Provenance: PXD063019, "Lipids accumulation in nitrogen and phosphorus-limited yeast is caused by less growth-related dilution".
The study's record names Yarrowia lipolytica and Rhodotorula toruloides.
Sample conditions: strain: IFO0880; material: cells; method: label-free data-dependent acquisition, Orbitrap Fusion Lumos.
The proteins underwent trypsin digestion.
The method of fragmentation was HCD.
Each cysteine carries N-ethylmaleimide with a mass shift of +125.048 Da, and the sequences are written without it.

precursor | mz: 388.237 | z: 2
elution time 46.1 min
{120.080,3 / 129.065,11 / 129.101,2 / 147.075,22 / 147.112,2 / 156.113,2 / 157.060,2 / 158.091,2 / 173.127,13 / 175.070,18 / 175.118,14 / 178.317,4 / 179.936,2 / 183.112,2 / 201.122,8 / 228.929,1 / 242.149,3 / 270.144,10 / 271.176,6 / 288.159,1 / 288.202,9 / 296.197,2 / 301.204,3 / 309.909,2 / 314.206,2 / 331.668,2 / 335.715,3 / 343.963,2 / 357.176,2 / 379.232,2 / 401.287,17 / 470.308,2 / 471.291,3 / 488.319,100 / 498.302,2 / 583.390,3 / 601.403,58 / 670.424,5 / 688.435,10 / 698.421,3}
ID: SSLSLLR (0.45); or SSLSLIR (0.45); or SSLSILR (0.10)
Mass alone cannot separate the I and L versions.
Neutral mass: 774.459 Da
Fragment matches for the first candidate:
- 147.08: a2
- 157.06: b2-H2O
- 158.09: y1-NH3
- 173.13: int SL-CO
- 175.07: b2
- 175.12: y1
- 183.11: int SL-H2O
- 201.12: int SL
- 270.14: b3-H2O
- 271.18: y2-NH3
- 288.16: b3
- 288.20: y2
- 296.20: int LSL-H2O
- 301.20: y5^2+
- 314.21: int LSL
- 335.72: y6-H2O^2+
- 357.18: b4-H2O
- 379.23: precursor-H2O^2+
- 401.29: y3
- 470.31: y4-H2O
- 471.29: y4-NH3
- 488.32: y4
- 583.39: y5-H2O
- 601.40: y5
- 670.42: y6-H2O
- 688.44: y6